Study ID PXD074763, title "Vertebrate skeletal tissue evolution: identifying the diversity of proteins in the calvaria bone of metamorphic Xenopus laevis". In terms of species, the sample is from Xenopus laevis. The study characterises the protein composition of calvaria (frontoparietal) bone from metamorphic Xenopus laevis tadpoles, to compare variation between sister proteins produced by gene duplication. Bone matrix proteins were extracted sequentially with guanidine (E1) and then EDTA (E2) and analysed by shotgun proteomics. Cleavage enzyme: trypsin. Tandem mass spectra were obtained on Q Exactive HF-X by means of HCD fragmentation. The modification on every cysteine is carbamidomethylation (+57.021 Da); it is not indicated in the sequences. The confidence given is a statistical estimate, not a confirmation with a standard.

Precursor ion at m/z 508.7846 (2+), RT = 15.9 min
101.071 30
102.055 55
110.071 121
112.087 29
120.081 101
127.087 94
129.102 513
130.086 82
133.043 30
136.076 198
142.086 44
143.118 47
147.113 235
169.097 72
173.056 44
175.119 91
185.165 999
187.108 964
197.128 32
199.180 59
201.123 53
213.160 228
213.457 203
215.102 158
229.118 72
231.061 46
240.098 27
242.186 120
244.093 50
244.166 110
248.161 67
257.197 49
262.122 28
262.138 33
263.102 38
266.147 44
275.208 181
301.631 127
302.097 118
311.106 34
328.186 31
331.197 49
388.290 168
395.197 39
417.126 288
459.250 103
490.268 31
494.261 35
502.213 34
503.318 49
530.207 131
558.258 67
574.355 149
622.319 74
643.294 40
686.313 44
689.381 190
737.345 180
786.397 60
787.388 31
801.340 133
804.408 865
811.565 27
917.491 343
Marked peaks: 147.113 -> y1+ | 275.208 -> y2+ | 388.290 -> y3+ | 503.318 -> y4+ | 574.355 -> y5+ | 689.381 -> y6+ | 804.408 -> y7+ | 917.491 -> y8+ | 459.250 -> y8++ | 213.160 -> b2+ | 328.186 -> b3+ | 129.102 -> y1-H2O+ | 130.086 -> y1-NH3+ | 257.197 -> y2-H2O+ | 786.397 -> y7-H2O+ | 787.388 -> y7-NH3+ | 185.165 -> a2+ | 201.123 -> int(LD-CO) | 229.118 -> int(LD) | 231.061 -> int(DD) | 242.186 -> int(LK) | 302.097 -> int(DDA) | 417.126 -> int(DDAD)
Likeliest peptide: VLDDADLKK
Conf.: 99%
Chemical formula: C44H77N11O16 | Calculated mass: 1015.5550 Da | Intensity explained: 57% | Cleavages seen: 8 of 8 | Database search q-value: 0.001 | Taxon: Xenopus laevis | Measured neutral mass: 1015.555 Da | Order not fixed by the main ion series: none
Another precursor seems to contribute: DVDGAYM(ox)TK/2 at m/z 508.22, with 215.102 -> b2+ | 248.161 -> y2+ | 395.197 -> y3+ | 558.258 -> y4+ | 686.313 -> y6+ | 801.340 -> y7+